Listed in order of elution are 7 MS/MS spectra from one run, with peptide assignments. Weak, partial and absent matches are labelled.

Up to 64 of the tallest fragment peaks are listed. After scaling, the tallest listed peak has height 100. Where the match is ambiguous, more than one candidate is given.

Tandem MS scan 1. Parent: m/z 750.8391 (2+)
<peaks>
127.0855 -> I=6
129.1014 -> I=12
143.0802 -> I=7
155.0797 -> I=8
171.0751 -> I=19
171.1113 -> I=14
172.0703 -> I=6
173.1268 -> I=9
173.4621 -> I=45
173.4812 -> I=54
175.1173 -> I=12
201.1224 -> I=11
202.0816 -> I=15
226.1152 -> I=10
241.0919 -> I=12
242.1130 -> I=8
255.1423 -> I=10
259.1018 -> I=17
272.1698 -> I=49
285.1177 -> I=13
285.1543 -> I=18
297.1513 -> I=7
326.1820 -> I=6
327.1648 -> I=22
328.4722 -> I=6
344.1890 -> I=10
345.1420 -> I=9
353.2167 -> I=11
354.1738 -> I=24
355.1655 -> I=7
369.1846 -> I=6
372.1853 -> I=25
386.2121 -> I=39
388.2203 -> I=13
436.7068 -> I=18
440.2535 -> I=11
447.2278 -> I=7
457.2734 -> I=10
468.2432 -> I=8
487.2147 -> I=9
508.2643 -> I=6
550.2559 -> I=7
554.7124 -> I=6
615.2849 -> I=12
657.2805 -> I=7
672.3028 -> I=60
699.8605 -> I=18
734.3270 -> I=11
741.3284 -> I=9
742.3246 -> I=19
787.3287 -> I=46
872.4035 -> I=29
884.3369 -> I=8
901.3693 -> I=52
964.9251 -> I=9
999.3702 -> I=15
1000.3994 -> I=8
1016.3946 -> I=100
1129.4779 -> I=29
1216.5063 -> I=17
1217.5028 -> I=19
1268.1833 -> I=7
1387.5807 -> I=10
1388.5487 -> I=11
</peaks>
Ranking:
1. IGNSLDNN(+0.98)GNDNPR, 0.99
PTMs: deamidation on N8; Explained intensity: 60%; Neutral mass: 1499.664 Da
Marked peaks: y1 (175.12); y2 (272.17); y3 (386.21); y5 (615.28); y6 (672.30); y7 (787.33); y8 (901.37); y9 (1016.39); y10 (1129.48); y11 (1216.51); y13 (1387.58); b2 (171.11); b3 (285.15); b4 (372.19); y2-NH3 (255.14); y3-NH3 (369.18); y8-NH3 (884.34); y9-NH3 (999.37); b4-H2O (354.17); b5-NH3 (468.24); a4 (344.19); p-NH3 2+ (742.32); int GN (172.07); int SL-CO (173.13); int SL (201.12); int NS (202.08); int GNS-H2O (241.09); int GNS (259.10); y11 13C (1217.50)

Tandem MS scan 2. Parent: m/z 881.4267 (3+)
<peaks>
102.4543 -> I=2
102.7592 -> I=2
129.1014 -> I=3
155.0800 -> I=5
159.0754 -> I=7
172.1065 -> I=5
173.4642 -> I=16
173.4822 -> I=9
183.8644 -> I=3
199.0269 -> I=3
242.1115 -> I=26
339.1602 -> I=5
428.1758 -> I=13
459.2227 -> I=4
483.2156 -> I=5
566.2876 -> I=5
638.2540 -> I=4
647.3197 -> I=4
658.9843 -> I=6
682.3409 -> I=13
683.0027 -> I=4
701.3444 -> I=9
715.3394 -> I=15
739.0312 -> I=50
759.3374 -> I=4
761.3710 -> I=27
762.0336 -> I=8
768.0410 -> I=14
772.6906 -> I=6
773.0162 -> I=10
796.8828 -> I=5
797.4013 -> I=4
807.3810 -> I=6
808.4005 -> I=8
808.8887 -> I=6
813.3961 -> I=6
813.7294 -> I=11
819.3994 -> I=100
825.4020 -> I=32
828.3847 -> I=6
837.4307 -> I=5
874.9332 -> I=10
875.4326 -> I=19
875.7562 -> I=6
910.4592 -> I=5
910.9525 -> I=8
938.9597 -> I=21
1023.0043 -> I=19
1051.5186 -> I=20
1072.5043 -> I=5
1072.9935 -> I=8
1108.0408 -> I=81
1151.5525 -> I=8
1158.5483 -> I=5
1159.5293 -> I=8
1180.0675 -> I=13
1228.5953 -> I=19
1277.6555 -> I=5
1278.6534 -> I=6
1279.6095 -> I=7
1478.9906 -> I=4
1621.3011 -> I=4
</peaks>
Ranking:
1. GEPGSP(+15.99)GPAGAVGAP(+15.99)GPNGPSGAVGRP(+15.99)GNR, 0.35
2. anything else, 0.65
Neutral mass: 2641.258 Da
Marked peaks: y4 (459.22); y16 2+ (761.37); y17 2+ (796.88); y18 2+ (825.40); y19 2+ (874.93); y20 2+ (910.46); y21 2+ (938.96); y23 2+ (1023.00); y24 2+ (1051.52); y25 2+ (1108.04); y26 2+ (1151.55); y27 2+ (1180.07); y28 2+ (1228.60); y28 3+ (819.40); b5 (428.18); a2 (159.08); p-NH3 3+ (875.76); int PG (155.08); int PGS (242.11); int P(+15.99)GPA (339.16); y19 2+ 13C (875.43)

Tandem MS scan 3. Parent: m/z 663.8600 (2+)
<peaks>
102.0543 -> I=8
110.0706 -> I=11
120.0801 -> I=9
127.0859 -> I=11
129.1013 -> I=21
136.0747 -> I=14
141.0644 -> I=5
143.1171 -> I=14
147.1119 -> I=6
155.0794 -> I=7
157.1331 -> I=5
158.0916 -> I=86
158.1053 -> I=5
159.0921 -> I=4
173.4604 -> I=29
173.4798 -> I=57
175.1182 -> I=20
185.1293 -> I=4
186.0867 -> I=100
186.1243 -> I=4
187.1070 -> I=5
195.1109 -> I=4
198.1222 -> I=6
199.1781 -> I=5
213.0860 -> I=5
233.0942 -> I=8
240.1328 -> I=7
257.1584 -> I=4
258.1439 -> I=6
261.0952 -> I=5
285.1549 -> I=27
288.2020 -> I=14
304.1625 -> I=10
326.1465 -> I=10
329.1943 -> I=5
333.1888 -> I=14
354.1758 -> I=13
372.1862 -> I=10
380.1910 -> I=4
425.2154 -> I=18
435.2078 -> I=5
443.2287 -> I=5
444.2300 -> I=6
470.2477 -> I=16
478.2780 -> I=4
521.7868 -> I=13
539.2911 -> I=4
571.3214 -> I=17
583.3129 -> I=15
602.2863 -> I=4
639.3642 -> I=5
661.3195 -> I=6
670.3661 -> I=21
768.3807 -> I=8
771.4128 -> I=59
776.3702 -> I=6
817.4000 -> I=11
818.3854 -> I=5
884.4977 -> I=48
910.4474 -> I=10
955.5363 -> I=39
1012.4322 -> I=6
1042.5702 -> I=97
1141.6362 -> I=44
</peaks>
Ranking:
1. (+57.02)-GAVSALTSLHGTR, 0.65
2. anything else, 0.35
Neutral mass: 1325.705 Da
Marked peaks: y1 (175.12); y3 (333.19); y4 (470.25); y6 (670.37); y7 (771.41); y8 (884.50); y9 (955.54); y10 (1042.57); y10 2+ (521.79); y11 (1141.64); y11 2+ (571.32); b2 (186.09); b3 (285.15); b4 (372.19); b5 (443.23); b4-H2O (354.18); b5-H2O (425.22); a2 (158.09); a3 (257.16); int AL-CO (157.13); int AL (185.13); int VS (187.11); int AVS-H2O (240.13); int AVS (258.14); imm H (110.07)

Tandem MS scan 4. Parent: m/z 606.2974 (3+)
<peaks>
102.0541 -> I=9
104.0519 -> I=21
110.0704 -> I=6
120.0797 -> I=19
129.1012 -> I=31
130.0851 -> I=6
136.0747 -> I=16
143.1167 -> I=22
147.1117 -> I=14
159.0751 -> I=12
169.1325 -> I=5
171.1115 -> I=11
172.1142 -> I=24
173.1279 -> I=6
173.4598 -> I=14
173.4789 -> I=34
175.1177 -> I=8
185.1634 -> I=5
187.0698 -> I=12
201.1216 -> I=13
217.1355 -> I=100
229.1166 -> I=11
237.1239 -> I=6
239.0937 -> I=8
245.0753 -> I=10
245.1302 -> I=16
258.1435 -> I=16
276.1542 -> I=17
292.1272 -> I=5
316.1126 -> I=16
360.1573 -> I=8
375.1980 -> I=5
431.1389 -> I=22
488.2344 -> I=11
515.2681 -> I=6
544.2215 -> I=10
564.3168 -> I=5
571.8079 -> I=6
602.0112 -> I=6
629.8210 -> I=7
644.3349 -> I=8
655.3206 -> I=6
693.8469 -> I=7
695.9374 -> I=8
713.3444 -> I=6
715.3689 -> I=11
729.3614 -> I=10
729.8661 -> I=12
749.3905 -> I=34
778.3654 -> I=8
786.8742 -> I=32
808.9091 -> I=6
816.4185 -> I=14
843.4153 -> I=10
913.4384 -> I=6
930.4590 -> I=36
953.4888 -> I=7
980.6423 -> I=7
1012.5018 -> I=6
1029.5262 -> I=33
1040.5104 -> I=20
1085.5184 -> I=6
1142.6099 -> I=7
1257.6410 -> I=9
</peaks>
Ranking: unknown
Neutral mass: 1815.870 Da

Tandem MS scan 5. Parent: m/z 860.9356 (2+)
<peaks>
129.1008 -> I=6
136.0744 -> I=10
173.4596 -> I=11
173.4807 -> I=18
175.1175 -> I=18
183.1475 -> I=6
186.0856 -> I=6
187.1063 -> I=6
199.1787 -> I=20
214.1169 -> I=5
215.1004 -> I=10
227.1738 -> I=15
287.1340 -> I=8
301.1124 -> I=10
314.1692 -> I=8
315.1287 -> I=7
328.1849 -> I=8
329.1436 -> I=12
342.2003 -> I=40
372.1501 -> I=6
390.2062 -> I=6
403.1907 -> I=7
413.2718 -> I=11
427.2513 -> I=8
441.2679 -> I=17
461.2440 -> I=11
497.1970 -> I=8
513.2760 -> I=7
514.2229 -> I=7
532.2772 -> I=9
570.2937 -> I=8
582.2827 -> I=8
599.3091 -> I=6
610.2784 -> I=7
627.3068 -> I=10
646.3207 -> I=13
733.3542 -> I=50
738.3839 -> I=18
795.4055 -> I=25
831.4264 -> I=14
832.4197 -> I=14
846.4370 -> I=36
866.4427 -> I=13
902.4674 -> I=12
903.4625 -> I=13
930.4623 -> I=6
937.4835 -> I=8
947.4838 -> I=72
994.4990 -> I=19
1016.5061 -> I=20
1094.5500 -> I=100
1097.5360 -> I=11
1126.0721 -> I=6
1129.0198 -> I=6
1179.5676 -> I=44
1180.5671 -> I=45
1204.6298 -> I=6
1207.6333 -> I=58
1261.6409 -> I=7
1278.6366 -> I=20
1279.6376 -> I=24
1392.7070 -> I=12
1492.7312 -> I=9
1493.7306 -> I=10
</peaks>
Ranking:
1. GGVN(+0.98)GQLFTLSNAANTR, 0.95
PTMs: deamidation on N4; Explained intensity: 48%; Neutral mass: 1719.857 Da
Marked peaks: y1 (175.12); y3 (390.21); y4 (461.24); y5 (532.28); y6 (646.32); y7 (733.35); y8 (846.44); y9 (947.48); y10 (1094.55); y11 (1207.63); y13 (1392.71); y16 2+ (832.42); b3 (214.12); b4 (329.14); b6 (514.22); b7 (627.31); y9-NH3 (930.46); b6-NH3 (497.20); b7-NH3 (610.28); a7 (599.31); int GQ (186.09); int VN(+0.98)-CO (187.11); int VN(+0.98) (215.10); int ANT (287.13); int N(+0.98)GQ (301.11)

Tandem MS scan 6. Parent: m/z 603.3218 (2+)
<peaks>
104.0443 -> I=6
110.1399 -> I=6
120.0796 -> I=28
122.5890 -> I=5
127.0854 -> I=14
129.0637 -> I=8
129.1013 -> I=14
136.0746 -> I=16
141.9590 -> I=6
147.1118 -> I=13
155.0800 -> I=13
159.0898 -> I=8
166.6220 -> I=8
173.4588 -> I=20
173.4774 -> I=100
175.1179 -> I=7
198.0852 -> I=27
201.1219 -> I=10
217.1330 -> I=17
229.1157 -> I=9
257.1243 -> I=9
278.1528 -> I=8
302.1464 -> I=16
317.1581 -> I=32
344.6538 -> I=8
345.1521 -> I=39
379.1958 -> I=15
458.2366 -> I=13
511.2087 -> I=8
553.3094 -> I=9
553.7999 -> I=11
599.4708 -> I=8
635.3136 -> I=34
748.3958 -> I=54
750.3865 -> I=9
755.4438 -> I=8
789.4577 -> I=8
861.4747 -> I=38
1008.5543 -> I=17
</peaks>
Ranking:
1. (+43.01)-GPFLLNAATMK, 0.85
2. anything else, 0.15
PTMs: carbamylation on the N-terminus; Explained intensity: 51%; Neutral mass: 1204.629 Da
Marked peaks: y1 (147.11); y2 (278.15); y3 (379.20); y6 (635.31); y7 (748.40); y8 (861.47); y9 (1008.55); y10 2+ (553.31); b2 (198.09); b3 (345.15); b4 (458.24); y1-H2O (129.10); a3 (317.16); int NAA (257.12); imm F (120.08)

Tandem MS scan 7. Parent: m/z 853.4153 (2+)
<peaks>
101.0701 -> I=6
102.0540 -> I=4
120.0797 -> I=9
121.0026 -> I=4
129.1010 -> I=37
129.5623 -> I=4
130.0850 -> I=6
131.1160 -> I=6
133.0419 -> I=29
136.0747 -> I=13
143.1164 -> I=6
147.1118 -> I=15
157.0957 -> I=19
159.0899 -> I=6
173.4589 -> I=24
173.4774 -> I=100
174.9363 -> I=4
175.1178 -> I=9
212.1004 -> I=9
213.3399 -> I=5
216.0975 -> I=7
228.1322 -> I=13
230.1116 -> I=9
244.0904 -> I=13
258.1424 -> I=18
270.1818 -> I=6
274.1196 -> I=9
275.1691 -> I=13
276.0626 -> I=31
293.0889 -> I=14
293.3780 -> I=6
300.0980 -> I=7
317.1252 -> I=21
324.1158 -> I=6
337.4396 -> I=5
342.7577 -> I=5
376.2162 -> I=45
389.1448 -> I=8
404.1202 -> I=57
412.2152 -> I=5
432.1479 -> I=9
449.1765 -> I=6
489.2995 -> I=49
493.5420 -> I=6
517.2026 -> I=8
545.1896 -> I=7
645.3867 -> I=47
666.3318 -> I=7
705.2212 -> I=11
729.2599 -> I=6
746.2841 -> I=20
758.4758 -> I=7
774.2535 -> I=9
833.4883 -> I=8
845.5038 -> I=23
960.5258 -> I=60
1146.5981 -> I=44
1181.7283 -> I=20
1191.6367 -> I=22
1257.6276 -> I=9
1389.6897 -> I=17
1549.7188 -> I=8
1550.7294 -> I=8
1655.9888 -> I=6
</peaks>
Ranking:
1. (+43.01)-IC(+57.02)DQWDSLGVLTQK, 0.70
2. anything else, 0.30
Neutral mass: 1704.816 Da
Marked peaks: y1 (147.11); y2 (275.17); y3 (376.22); y4 (489.30); y6 (645.39); y7 (758.48); y8 (845.50); y9 (960.53); y10 (1146.60); y12 (1389.69); y13 (1549.72); b1 (157.10); b2 (317.13); b3 (432.15); b5 (746.28); y1-NH3 (130.09); y2-NH3 (258.14); y11-NH3 (1257.63); b5-NH3 (729.26); a1 (129.10); int TQ-H2O (212.10); int DQ-CO (216.10); int TQ (230.11); int DQ (244.09); int C(+57.02)D (276.06); int WDS (389.14); int C(+57.02)DQ (404.12); int QWDS (517.20); imm Q (101.07); imm C(cam) (133.04); imm W (159.09); y13 13C (1550.73)

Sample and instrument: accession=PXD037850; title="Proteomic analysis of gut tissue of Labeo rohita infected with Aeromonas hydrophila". The sample was sourced from Labeo rohita. Proteomic comparison of intestine tissue of Labeo rohita (rohu) infected with Aeromonas hydrophila versus PBS-injected controls, sampled 48 hours after challenge. Label-free discovery proteomics on four pooled samples per group, with targeted SRM validation. Sample details: material: intestine tissue; treatment: vehicle (PBS injection); time: 48 hours post infection. The protease here was trypsin. Instrument: Orbitrap Fusion, HCD.